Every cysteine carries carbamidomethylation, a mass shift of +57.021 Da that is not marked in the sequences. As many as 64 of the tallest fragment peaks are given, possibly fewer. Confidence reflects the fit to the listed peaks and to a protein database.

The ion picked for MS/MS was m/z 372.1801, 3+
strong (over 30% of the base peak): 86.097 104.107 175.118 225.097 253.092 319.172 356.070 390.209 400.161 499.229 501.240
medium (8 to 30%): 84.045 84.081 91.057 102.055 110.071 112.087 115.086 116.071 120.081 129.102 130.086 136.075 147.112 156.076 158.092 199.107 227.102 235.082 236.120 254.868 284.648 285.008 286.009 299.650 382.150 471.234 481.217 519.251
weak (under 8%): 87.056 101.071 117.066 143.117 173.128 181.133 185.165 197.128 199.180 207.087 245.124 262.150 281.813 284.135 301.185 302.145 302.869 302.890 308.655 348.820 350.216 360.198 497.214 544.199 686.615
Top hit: N(+0.98)HFVPEAGSR
Reliability: confident
Not ruled out: none in contention
Chemical formula: C48H71N15O16; Calculated mass: 1113.5203 Da; Precursor mass error: -1.7 ppm; Matched intensity: 57%; Cleavages seen: 8 of 9; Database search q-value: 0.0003; Protein match: Collagen alpha-3(VI) chain (Col6a3, E9PWQ3); Residues: 1726-1735
Peak annotations:
* 84.045 = imm. E-H2O
* 102.055 = imm. E
* 110.071 = imm. H
* 112.087 = imm. R-NH3
* 120.081 = imm. F
* 158.092 = y1-NH3
* 175.118 = y1
* 197.128 = internal VP
* 199.107 = internal PE-CO
* 225.097 = a2
* 227.102 = internal PE
* 235.082 = b2-H2O
* 245.124 = y2-NH3
* 253.092 = b2
* 262.150 = y2
* 299.650 = y6-H2O++
* 302.145 = y3-NH3
* 308.655 = y6++
* 319.172 = y3
* 382.150 = b3-H2O
* 390.209 = y4
* 400.161 = b3
* 471.234 = a4
* 481.217 = b4-H2O
* 499.229 = b4
* 501.240 = y5-H2O
* 519.251 = y5

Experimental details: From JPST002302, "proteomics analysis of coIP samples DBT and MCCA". The sample analysed here came from Mus musculus. Sample conditions: treatment: anti-MCCA antibody pull-down. Enzyme: trypsin. The mass spectrometer used was Q Exactive, with HCD as the fragmentation method.